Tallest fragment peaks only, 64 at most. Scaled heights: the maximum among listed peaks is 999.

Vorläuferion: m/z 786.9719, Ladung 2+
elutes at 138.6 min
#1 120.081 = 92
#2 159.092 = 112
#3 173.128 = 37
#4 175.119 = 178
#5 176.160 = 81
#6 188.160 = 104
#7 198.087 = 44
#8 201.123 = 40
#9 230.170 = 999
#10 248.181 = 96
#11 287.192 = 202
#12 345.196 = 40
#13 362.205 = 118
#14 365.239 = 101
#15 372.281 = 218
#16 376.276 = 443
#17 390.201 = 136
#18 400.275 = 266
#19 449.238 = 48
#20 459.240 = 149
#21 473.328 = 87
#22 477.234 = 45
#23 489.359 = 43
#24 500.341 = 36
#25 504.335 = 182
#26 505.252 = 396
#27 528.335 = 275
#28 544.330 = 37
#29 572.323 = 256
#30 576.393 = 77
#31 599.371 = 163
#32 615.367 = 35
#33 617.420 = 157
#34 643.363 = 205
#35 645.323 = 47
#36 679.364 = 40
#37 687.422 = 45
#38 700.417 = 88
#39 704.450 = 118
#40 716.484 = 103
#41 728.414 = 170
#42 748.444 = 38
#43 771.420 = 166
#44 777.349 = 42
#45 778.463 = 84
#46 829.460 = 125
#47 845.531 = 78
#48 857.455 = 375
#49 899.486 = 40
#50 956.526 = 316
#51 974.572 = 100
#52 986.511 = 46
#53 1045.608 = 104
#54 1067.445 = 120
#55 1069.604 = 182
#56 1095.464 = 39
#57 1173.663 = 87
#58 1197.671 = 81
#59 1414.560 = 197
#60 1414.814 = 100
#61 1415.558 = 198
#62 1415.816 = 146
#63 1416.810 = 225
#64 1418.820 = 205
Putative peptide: [+229.1629]-GIQAEEVLQK[+229.1629]
How sure: confident
Other possibilities: n/a
Molecular formula: C64[13C]8H123N15[15N]2O21
Theoretical neutral mass: 1571.9289 Da
Mass error: +0.3 ppm
Explained intensity: 53%
Marked peaks: {"376.276": "y1", "504.335": "y2", "617.420": "y3", "716.484": "y4", "845.531": "y5", "974.572": "y6", "1045.608": "y7", "1173.663": "y8", "287.192": "b1", "400.275": "b2", "528.335": "b3", "599.371": "b4", "728.414": "b5", "857.455": "b6", "956.526": "b7", "1069.604": "b8", "1197.671": "b9", "372.281": "a2", "500.341": "a3", "700.417": "a5", "829.460": "a6", "778.463": "precursor-NH3^2+", "230.170": "tag ion"}

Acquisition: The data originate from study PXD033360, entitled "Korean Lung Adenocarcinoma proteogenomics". The analysed material came from Homo sapiens. Conditions of this sample: material: lung tissue; clinical group: never-smoker lung adenocarcinoma without EGFR or ALK alteration; extract: tryptic peptides, high-pH reversed-phase fraction, global proteome; fraction: 14. The protein sample was treated with trypsin for digestion. Peptides were fragmented with HCD and the spectra were recorded on Q Exactive.